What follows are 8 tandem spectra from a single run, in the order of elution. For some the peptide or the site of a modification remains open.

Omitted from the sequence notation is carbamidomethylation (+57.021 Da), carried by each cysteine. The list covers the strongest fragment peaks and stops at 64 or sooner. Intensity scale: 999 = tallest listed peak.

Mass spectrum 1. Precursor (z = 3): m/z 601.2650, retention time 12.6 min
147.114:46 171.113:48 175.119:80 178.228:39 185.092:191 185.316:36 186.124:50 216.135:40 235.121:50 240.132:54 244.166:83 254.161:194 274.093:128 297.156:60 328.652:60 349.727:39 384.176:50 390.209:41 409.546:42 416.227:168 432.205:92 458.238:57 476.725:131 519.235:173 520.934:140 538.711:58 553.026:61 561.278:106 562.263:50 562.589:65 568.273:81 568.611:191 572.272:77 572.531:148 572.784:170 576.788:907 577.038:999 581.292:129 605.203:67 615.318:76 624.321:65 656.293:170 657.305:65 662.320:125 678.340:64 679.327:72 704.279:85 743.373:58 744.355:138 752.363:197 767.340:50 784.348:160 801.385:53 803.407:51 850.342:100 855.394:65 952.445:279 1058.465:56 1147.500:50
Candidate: RPS[+79.9663]DSVQPAQHSPCR
Probability: 85%
Other candidates: RPSDS[+79.9663]VQPAQHSPCR - 10%
Positional isomers that this scan does not fully resolve.
Mods: phosphorylation on S3; Molecular formula: C69H113N26O27PS; Calculated monoisotopic mass: 1800.7727 Da; Bonds covered: 8 of 14; Protein's organism: Mus musculus
Ions assigned (top candidate):
147.114 46 unknown
171.113 48 unknown
175.119 80 y1
178.228 39 unknown
185.092 191 unknown
185.316 36 unknown
186.124 50 unknown
216.135 40 unknown
235.121 50 unknown
240.132 54 unknown
244.166 83 unknown
254.161 194 b2
274.093 128 unknown
297.156 60 internal QPA
328.652 60 y5(2+)
349.727 39 unknown
384.176 50 unknown
390.209 41 unknown
409.546 42 unknown
416.227 168 unknown
432.205 92 y3
458.238 57 unknown
476.725 131 y8(2+)
519.235 173 y4
520.934 140 unknown
538.711 58 unknown
553.026 61 unknown
561.278 106 unknown
562.263 50 unknown
562.589 65 unknown
568.273 81 unknown
568.611 191 p-98(3+)
572.272 77 unknown
572.531 148 unknown
572.784 170 unknown
576.788 907 unknown
577.038 999 unknown
581.292 129 y10-18(2+)
605.203 67 b5-18
615.318 76 unknown
624.321 65 b6-98
656.293 170 y5
657.305 65 unknown
662.320 125 unknown
678.340 64 unknown
679.327 72 unknown
704.279 85 b6-18
743.373 58 unknown
744.355 138 unknown
752.363 197 b7-98
767.340 50 y6-17
784.348 160 y6
801.385 53 unknown
803.407 51 unknown
850.342 100 b7
855.394 65 y7
952.445 279 y8
1058.465 56 unknown
1147.500 50 unknown

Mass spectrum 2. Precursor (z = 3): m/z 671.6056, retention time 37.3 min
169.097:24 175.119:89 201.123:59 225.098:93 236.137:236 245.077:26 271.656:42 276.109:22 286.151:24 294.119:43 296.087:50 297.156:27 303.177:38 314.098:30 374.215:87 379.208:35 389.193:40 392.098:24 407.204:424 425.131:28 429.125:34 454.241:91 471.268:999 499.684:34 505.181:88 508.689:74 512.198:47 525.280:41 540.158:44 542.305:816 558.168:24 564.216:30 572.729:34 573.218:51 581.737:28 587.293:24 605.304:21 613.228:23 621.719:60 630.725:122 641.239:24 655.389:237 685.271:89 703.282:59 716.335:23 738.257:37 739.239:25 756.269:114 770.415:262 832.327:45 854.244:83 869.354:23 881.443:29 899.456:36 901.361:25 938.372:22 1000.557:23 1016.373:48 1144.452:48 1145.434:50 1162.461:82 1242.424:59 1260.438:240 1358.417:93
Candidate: HSS[+79.9663]LPTES[+79.9663]DEDIAPAQR
Probability: 95%
Other candidates: none in contention
Mods: phosphorylation on S3 and phosphorylation on S8; Molecular formula: C76H123N23O37P2; Calculated monoisotopic mass: 2011.7925 Da; Bonds covered: 14 of 16; Protein's organism: Mus musculus
Ions assigned:
169.097 24 internal AP
175.119 89 y1
201.123 59 unknown
225.098 93 b2
236.137 236 y4(2+)
245.077 26 internal DE
271.656 42 y5(2+)
276.109 22 unknown
286.151 24 y2-17
294.119 43 b3-98
296.087 50 unknown
297.156 27 internal PAQ
303.177 38 y2
314.098 30 unknown
374.215 87 y3
379.208 35 unknown
389.193 40 unknown
392.098 24 b3
407.204 424 b4-98
425.131 28 unknown
429.125 34 unknown
454.241 91 y4-17
471.268 999 y4
499.684 34 unknown
505.181 88 b4
508.689 74 b9-98(2+)
512.198 47 unknown
525.280 41 y5-17
540.158 44 unknown
542.305 816 y5
558.168 24 unknown
564.216 30 unknown
572.729 34 unknown
573.218 51 unknown
581.737 28 unknown
587.293 24 unknown
605.304 21 b6-98
613.228 23 unknown
621.719 60 unknown
630.725 122 b11-98(2+)
641.239 24 unknown
655.389 237 y6
685.271 89 b6-18
703.282 59 b6
716.335 23 unknown
738.257 37 unknown
739.239 25 unknown
756.269 114 unknown
770.415 262 y7
832.327 45 b7
854.244 83 unknown
869.354 23 unknown
881.443 29 y8-18
899.456 36 y8
901.361 25 unknown
938.372 22 y16(2+)
1000.557 23 unknown
1016.373 48 b9-98
1144.452 48 unknown
1145.434 50 unknown
1162.461 82 unknown
1242.424 59 unknown
1260.438 240 b11-98
1358.417 93 b11

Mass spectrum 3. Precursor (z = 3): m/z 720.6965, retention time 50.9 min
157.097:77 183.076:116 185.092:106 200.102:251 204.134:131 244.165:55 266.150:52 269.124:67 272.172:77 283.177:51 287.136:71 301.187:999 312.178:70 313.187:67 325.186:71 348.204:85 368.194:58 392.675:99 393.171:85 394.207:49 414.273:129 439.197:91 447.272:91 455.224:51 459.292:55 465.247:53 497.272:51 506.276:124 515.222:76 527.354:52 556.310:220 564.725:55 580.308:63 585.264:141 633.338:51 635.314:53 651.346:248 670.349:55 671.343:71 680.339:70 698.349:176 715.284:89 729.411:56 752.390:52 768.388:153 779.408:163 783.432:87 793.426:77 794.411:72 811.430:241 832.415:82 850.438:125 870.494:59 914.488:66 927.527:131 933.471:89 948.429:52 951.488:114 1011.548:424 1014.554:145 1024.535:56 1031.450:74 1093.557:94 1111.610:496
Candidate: AQSVS[+79.9663]PVQATPSGGSAQLLPGK
Probability: 95%
Other candidates: AQS[+79.9663]VSPVQATPSGGSAQLLPGK - 5%
Positional isomers that this scan does not fully resolve.
Mods: phosphorylation on S5; Molecular formula: C89H151N26O34P; Calculated monoisotopic mass: 2159.0624 Da; Bonds covered: 11 of 21; Protein's organism: Mus musculus
Ions assigned (top candidate):
157.097 77 internal PS-28
183.076 116 b2-17
185.092 106 internal PS
200.102 251 b2
204.134 131 y2
244.165 55 unknown
266.150 52 unknown
269.124 67 b3-18
272.172 77 unknown
283.177 51 y3-18
287.136 71 b3
301.187 999 y3
312.178 70 unknown
313.187 67 internal AQL
325.186 71 internal PVQ
348.204 85 unknown
368.194 58 b4-18
392.675 99 unknown
393.171 85 unknown
394.207 49 unknown
414.273 129 y4
439.197 91 unknown
447.272 91 unknown
455.224 51 b5-98
459.292 55 unknown
465.247 53 unknown
497.272 51 internal PVQAT
506.276 124 unknown
515.222 76 unknown
527.354 52 y5
556.310 220 y12(2+)
564.725 55 unknown
580.308 63 unknown
585.264 141 unknown
633.338 51 y14-18(2+)
635.314 53 unknown
651.346 248 b7-98
670.349 55 unknown
671.343 71 unknown
680.339 70 unknown
698.349 176 unknown
715.284 89 unknown
729.411 56 unknown
752.390 52 unknown
768.388 153 unknown
779.408 163 b8-98
783.432 87 unknown
793.426 77 unknown
794.411 72 unknown
811.430 241 unknown
832.415 82 unknown
850.438 125 b9-98
870.494 59 y9
914.488 66 unknown
927.527 131 y10
933.471 89 unknown
948.429 52 b9
951.488 114 b10-98
1011.548 424 unknown
1014.554 145 y11
1024.535 56 unknown
1031.450 74 b10-18
1093.557 94 unknown
1111.610 496 y12

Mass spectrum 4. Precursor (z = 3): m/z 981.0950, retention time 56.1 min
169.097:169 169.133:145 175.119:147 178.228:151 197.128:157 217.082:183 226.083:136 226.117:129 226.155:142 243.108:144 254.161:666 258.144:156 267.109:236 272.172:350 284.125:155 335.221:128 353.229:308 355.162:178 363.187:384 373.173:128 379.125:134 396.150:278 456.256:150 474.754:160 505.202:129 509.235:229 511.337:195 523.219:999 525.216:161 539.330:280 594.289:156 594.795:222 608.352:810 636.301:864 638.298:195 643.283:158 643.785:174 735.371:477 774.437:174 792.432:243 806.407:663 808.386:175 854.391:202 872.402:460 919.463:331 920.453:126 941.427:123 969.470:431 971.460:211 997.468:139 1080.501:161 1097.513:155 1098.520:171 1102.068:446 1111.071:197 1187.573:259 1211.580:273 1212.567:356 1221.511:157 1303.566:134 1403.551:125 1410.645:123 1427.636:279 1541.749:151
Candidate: RPVSVS[+79.9663]PSSS[+79.9663]QEISENQYAVICSEK
Probability: 45%
Other candidates: RPVSVS[+79.9663]PSS[+79.9663]SQEISENQYAVICSEK - 35%; RPVSVS[+79.9663]PS[+79.9663]SSQEISENQYAVICSEK - 15%
Positional isomers that this scan does not fully resolve.
Protein's organism: Mus musculus
Ions assigned (top candidate):
169.097 169 unknown
169.133 145 internal PV-28
175.119 147 unknown
178.228 151 unknown
197.128 157 internal PV
217.082 183 internal SE
226.083 136 unknown
226.117 129 unknown
226.155 142 unknown
243.108 144 internal NQ
254.161 666 b2
258.144 156 y2-18
267.109 236 unknown
272.172 350 unknown
284.125 155 unknown
335.221 128 b3-18
353.229 308 b3
355.162 178 unknown
363.187 384 y3
373.173 128 unknown
379.125 134 unknown
396.150 278 unknown
456.256 150 unknown
474.754 160 unknown
505.202 129 y4-18
509.235 229 unknown
511.337 195 a5
523.219 999 y4
525.216 161 unknown
539.330 280 b5
594.289 156 unknown
594.795 222 unknown
608.352 810 b6-98
636.301 864 y5
638.298 195 unknown
643.283 158 unknown
643.785 174 unknown
735.371 477 y6
774.437 174 unknown
792.432 243 b8-98
806.407 663 y7
808.386 175 unknown
854.391 202 unknown
872.402 460 b8-18
919.463 331 unknown
920.453 126 unknown
941.427 123 unknown
969.470 431 y8
971.460 211 unknown
997.468 139 unknown
1080.501 161 y9-17
1097.513 155 unknown
1098.520 171 unknown
1102.068 446 unknown
1111.071 197 unknown
1187.573 259 unknown
1211.580 273 y10
1212.567 356 unknown
1221.511 157 unknown
1303.566 134 b12-98
1403.551 125 unknown
1410.645 123 unknown
1427.636 279 y12
1541.749 151 unknown

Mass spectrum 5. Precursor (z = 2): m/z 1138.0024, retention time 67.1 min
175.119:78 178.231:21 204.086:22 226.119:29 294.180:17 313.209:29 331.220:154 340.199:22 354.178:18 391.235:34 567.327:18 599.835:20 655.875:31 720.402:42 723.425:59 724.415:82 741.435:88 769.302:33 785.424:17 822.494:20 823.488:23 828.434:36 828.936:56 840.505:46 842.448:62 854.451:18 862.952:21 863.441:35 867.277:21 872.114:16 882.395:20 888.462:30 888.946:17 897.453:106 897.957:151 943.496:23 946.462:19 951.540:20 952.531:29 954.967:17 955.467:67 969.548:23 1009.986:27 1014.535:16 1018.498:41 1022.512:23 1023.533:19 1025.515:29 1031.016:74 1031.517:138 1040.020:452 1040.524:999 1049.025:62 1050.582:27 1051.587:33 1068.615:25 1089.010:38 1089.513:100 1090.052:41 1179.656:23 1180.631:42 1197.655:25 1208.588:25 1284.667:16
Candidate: AVDS[+79.9663]S[+79.9663]SEEIEVEVPVVDRR
Probability: 90%
Other candidates: AVDS[+79.9663]SS[+79.9663]EEIEVEVPVVDRR - 5%
Positional isomers that this scan does not fully resolve.
Mods: phosphorylation on S4 and phosphorylation on S5; Molecular formula: C88H149N25O41P2; Calculated monoisotopic mass: 2273.9818 Da; Bonds covered: 10 of 18; Protein's organism: Mus musculus
Ions assigned (top candidate):
175.119 78 y1
178.231 21 unknown
204.086 22 unknown
226.119 29 unknown
294.180 17 unknown
313.209 29 y2-18
331.220 154 y2
340.199 22 unknown
354.178 18 unknown
391.235 34 unknown
567.327 18 internal PVVDR
599.835 20 unknown
655.875 31 y11(2+)
720.402 42 y12(2+)
723.425 59 y6-18
724.415 82 y6-17
741.435 88 y6
769.302 33 unknown
785.424 17 unknown
822.494 20 y7-18
823.488 23 unknown
828.434 36 y14(2+)
828.936 56 y14(2+) iso1
840.505 46 y7
842.448 62 unknown
854.451 18 unknown
862.952 21 y15-98(2+)
863.441 35 unknown
867.277 21 b8-98
872.114 16 unknown
882.395 20 unknown
888.462 30 unknown
888.946 17 unknown
897.453 106 unknown
897.957 151 unknown
943.496 23 unknown
946.462 19 unknown
951.540 20 y8-18
952.531 29 unknown
954.967 17 unknown
955.467 67 unknown
969.548 23 y8
1009.986 27 unknown
1014.535 16 unknown
1018.498 41 unknown
1022.512 23 unknown
1023.533 19 unknown
1025.515 29 unknown
1031.016 74 unknown
1031.517 138 unknown
1040.020 452 unknown
1040.524 999 unknown
1049.025 62 unknown
1050.582 27 unknown
1051.587 33 y9-17
1068.615 25 y9
1089.010 38 p-98(2+)
1089.513 100 unknown
1090.052 41 unknown
1179.656 23 y10-18
1180.631 42 y10-17
1197.655 25 y10
1208.588 25 unknown
1284.667 16 unknown

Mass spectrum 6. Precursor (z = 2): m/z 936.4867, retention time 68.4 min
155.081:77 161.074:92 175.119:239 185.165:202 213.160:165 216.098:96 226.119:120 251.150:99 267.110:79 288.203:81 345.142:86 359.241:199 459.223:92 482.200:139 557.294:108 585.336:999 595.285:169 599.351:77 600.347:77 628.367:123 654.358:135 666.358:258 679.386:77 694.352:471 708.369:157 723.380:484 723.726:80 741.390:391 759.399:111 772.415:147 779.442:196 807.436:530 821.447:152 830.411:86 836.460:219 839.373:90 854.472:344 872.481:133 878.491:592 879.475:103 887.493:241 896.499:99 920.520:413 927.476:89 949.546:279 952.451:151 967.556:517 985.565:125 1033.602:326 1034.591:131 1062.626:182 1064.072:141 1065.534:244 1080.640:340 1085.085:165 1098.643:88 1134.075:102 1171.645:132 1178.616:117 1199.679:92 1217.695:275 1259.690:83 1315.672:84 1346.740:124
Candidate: LVSQEHLLLSS[+79.9663]PEALR
Probability: 98%
Other candidates: none in contention
Mods: phosphorylation on S11; Molecular formula: C79H135N22O28P; Calculated monoisotopic mass: 1870.9554 Da; Bonds covered: 10 of 15; Protein's organism: Mus musculus
Ions assigned:
155.081 77 unknown
161.074 92 unknown
175.119 239 y1
185.165 202 a2
213.160 165 b2
216.098 96 internal SQ
226.119 120 unknown
251.150 99 internal HL
267.110 79 internal EH
288.203 81 y2
345.142 86 internal SQE
359.241 199 y3
459.223 92 unknown
482.200 139 internal SQEH
557.294 108 b5
585.336 999 y5
595.285 169 unknown
599.351 77 unknown
600.347 77 unknown
628.367 123 unknown
654.358 135 y6-98
666.358 258 a6
679.386 77 unknown
694.352 471 b6
708.369 157 unknown
723.380 484 unknown
723.726 80 unknown
741.390 391 y7-98
759.399 111 unknown
772.415 147 unknown
779.442 196 a7
807.436 530 b7
821.447 152 unknown
830.411 86 y14(2+)
836.460 219 unknown
839.373 90 y7
854.472 344 y8-98
872.481 133 unknown
878.491 592 unknown
879.475 103 unknown
887.493 241 p-98(2+)
896.499 99 unknown
920.520 413 b8
927.476 89 p-18(2+)
949.546 279 unknown
952.451 151 y8
967.556 517 y9-98
985.565 125 unknown
1033.602 326 b9
1034.591 131 unknown
1062.626 182 unknown
1064.072 141 unknown
1065.534 244 y9
1080.640 340 y10-98
1085.085 165 unknown
1098.643 88 unknown
1134.075 102 unknown
1171.645 132 unknown
1178.616 117 y10
1199.679 92 unknown
1217.695 275 y11-98
1259.690 83 unknown
1315.672 84 y11
1346.740 124 y12-98

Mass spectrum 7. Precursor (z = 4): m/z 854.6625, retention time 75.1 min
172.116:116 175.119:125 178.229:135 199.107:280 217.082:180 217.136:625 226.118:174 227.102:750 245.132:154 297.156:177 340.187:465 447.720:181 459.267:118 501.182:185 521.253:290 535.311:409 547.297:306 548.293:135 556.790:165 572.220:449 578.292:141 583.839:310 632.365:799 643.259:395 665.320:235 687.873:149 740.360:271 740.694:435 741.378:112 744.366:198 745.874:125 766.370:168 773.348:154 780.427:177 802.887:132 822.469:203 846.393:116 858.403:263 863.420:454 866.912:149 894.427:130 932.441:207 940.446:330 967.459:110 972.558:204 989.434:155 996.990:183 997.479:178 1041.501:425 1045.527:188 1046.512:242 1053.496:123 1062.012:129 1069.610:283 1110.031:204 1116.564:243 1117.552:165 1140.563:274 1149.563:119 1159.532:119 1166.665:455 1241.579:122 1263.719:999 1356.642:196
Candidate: FPVREDLS[+79.9663]DVTDEDTGPAQPPPPSKLPGAFR
Probability: 90%
Other candidates: none in contention
Mods: phosphorylation on S8; Molecular formula: C148H228N39O52P; Calculated monoisotopic mass: 3414.6133 Da; Bonds covered: 9 of 30; Protein's organism: Mus musculus
Ions assigned:
172.116 116 unknown
175.119 125 y1
178.229 135 unknown
199.107 280 unknown
217.082 180 unknown
217.136 625 a2
226.118 174 internal GPA
227.102 750 unknown
245.132 154 b2
297.156 177 internal PAQ
340.187 465 unknown
447.720 181 unknown
459.267 118 unknown
501.182 185 unknown
521.253 290 b9-98(2+)
535.311 409 y10(2+)
547.297 306 y5
548.293 135 unknown
556.790 165 unknown
572.220 449 unknown
578.292 141 unknown
583.839 310 y11(2+)
632.365 799 y12(2+)
643.259 395 unknown
665.320 235 unknown
687.873 149 y13-17(2+)
740.360 271 unknown
740.694 435 unknown
741.378 112 unknown
744.366 198 b6
745.874 125 unknown
766.370 168 unknown
773.348 154 unknown
780.427 177 y15(2+)
802.887 132 unknown
822.469 203 unknown
846.393 116 unknown
858.403 263 unknown
863.420 454 unknown
866.912 149 unknown
894.427 130 unknown
932.441 207 unknown
940.446 330 unknown
967.459 110 unknown
972.558 204 y9
989.434 155 unknown
996.990 183 unknown
997.479 178 unknown
1041.501 425 b9-98
1045.527 188 unknown
1046.512 242 unknown
1053.496 123 unknown
1062.012 129 unknown
1069.610 283 y10
1110.031 204 unknown
1116.564 243 unknown
1117.552 165 unknown
1140.563 274 b10-98
1149.563 119 unknown
1159.532 119 unknown
1166.665 455 y11
1241.579 122 unknown
1263.719 999 y12
1356.642 196 b12-98

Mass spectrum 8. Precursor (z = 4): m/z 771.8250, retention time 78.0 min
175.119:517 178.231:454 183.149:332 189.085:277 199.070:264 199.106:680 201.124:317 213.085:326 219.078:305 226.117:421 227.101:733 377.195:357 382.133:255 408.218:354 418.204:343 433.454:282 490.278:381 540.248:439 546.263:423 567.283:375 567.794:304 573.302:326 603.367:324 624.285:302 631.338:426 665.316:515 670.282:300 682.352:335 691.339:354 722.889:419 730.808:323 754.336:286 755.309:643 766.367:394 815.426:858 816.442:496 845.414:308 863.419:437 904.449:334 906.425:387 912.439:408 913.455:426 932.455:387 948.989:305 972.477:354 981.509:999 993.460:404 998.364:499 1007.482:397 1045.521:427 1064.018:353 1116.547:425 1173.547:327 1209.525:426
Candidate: DMPHPLAGSSSEEAVGGDST[+79.9663]PS[+79.9663]PDLLMAR
Probability: 45%
Other candidates: DMPHPLAGSSSEEAVGGDS[+79.9663]TPS[+79.9663]PDLLMAR - 20%; DMPHPLAGSSS[+79.9663]EEAVGGDSTPS[+79.9663]PDLLMAR - 10%; DMPHPLAGSS[+79.9663]SEEAVGGDSTPS[+79.9663]PDLLMAR - 5%
Positional isomers that this scan does not fully resolve.
Protein's organism: Mus musculus
Ions assigned (top candidate):
175.119 517 y1
178.231 454 unknown
183.149 332 unknown
189.085 277 unknown
199.070 264 unknown
199.106 680 unknown
201.124 317 unknown
213.085 326 unknown
219.078 305 a2
226.117 421 unknown
227.101 733 unknown
377.195 357 y3
382.133 255 unknown
408.218 354 y7(2+)
418.204 343 unknown
433.454 282 unknown
490.278 381 y4
540.248 439 y9(2+)
546.263 423 unknown
567.283 375 unknown
567.794 304 unknown
573.302 326 unknown
603.367 324 y5
624.285 302 unknown
631.338 426 unknown
665.316 515 unknown
670.282 300 unknown
682.352 335 unknown
691.339 354 unknown
722.889 419 unknown
730.808 323 unknown
754.336 286 unknown
755.309 643 unknown
766.367 394 unknown
815.426 858 unknown
816.442 496 unknown
845.414 308 unknown
863.419 437 unknown
904.449 334 unknown
906.425 387 b9
912.439 408 unknown
913.455 426 unknown
932.455 387 unknown
948.989 305 unknown
972.477 354 unknown
981.509 999 y9-98
993.460 404 b10
998.364 499 unknown
1007.482 397 unknown
1045.521 427 unknown
1064.018 353 unknown
1116.547 425 unknown
1173.547 327 unknown
1209.525 426 b12

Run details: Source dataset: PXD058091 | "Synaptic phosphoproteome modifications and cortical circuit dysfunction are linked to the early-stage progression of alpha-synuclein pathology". The origin of the sample is Mus musculus. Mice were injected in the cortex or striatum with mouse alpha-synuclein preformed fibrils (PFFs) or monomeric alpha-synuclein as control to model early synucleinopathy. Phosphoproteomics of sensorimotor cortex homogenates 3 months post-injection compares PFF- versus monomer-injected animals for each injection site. The sample: strain: C57; material: sensorimotor cortex homogenate; treatment: alpha-synuclein preformed fibrils; time: 3 months post-injection; extract: phosphopeptide enrichment (PolyMAC). For digestion, trypsin was used. MS2 spectra: HCD, acquired on Orbitrap Fusion Lumos.